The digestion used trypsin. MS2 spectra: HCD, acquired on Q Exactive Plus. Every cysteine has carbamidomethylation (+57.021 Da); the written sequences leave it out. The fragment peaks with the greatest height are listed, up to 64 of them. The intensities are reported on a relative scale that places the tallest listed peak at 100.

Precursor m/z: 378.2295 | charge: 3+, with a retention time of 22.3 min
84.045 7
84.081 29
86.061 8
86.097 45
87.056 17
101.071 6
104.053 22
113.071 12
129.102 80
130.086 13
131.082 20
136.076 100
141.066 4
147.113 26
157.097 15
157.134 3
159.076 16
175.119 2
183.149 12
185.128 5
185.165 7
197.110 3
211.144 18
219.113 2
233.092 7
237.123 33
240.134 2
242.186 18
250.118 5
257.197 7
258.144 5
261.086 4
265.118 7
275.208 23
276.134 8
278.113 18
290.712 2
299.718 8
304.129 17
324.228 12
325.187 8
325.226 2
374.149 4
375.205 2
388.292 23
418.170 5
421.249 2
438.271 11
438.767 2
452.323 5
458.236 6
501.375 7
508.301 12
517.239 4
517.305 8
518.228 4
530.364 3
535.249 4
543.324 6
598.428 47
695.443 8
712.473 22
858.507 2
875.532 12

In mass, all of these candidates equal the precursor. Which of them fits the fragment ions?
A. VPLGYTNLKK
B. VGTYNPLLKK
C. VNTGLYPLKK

Answer: B
b and y ions matched in the spectrum: 4 for A, 13 for B and 4 for C.

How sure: confident, 99%
Annotation: 84.081 -> immonium K-17 | 86.097 -> immonium L/I | 87.056 -> immonium N | 129.102 -> a2 | 130.086 -> y1-17 | 131.082 -> GT-28 internal | 136.076 -> immonium Y | 141.066 -> GT-18 internal | 147.113 -> y1 | 157.097 -> b2 | 159.076 -> GT internal | 183.149 -> PL-28 internal | 211.144 -> PL internal | 237.123 -> TY-28 internal | 240.134 -> b3-18 | 242.186 -> LK internal | 250.118 -> YN-28 internal | 257.197 -> y2-18 | 258.144 -> b3 | 265.118 -> TY internal | 275.208 -> y2 | 278.113 -> YN internal | 299.718 -> y5(2+) | 324.228 -> PLL internal | 325.187 -> NPL internal | 388.292 -> y3 | 438.271 -> y7(2+) | 452.323 -> PLLK internal | 501.375 -> y4 | 508.301 -> y9-18(2+) | 517.239 -> b5-18 | 517.305 -> y9(2+) | 518.228 -> b5-17 | 535.249 -> b5 | 598.428 -> y5 | 695.443 -> y6-17 | 712.473 -> y6 | 858.507 -> y7-17 | 875.532 -> y7